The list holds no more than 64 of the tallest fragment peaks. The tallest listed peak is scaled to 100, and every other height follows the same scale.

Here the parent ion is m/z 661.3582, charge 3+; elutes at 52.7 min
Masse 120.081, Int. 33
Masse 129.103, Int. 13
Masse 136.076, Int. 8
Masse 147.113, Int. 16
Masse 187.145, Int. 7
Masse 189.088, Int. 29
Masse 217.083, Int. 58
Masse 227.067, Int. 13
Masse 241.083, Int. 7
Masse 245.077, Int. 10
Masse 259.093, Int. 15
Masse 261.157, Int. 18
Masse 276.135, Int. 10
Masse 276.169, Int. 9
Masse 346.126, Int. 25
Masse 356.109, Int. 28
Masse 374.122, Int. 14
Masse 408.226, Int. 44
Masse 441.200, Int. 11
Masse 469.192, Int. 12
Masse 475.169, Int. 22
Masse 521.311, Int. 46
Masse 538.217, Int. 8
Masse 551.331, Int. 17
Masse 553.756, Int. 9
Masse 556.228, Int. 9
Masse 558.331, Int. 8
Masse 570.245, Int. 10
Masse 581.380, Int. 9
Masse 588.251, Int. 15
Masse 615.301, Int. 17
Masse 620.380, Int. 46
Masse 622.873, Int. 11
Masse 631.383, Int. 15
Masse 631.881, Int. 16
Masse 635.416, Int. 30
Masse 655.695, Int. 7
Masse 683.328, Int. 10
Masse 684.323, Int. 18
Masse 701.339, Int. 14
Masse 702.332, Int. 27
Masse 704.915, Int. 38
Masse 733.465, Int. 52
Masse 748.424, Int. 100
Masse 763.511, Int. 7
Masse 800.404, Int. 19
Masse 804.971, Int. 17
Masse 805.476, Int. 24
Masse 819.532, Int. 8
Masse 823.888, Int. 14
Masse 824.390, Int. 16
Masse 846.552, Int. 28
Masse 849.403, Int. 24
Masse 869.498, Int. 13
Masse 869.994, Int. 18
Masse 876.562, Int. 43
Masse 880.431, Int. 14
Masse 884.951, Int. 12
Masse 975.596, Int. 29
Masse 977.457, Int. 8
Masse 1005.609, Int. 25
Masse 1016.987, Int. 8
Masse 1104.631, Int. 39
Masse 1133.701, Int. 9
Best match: EDELSFQEGAIIYVIKK, 0.99
Molecular formula: C91H144N20O29 | Calculated monoisotopic mass: 1981.0408 Da | Error: +6.0 ppm | Organism: Homo sapiens | Order taken from the database: E1-D2, E8-I11, I12-K16
Annotated peaks:
147.11: y1
763.51: y6
1133.70: y10
631.38: y11^2
704.92: y12^2
748.42: y13^2
804.97: y14^2
869.50: y15^2
245.08: b2
374.12: b3
129.10: y1-18
622.87: y11-17^2
227.07: b2-18
356.11: b3-18
469.19: b4-18
556.23: b5-18
217.08: a2
346.13: a3
120.08: immonium F
136.08: immonium Y
631.88: y11^2 iso1
805.48: y14^2 iso1
869.99: y15^2 iso1

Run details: The biological source of the sample is Homo sapiens. Enzyme: trypsin. These are HCD spectra.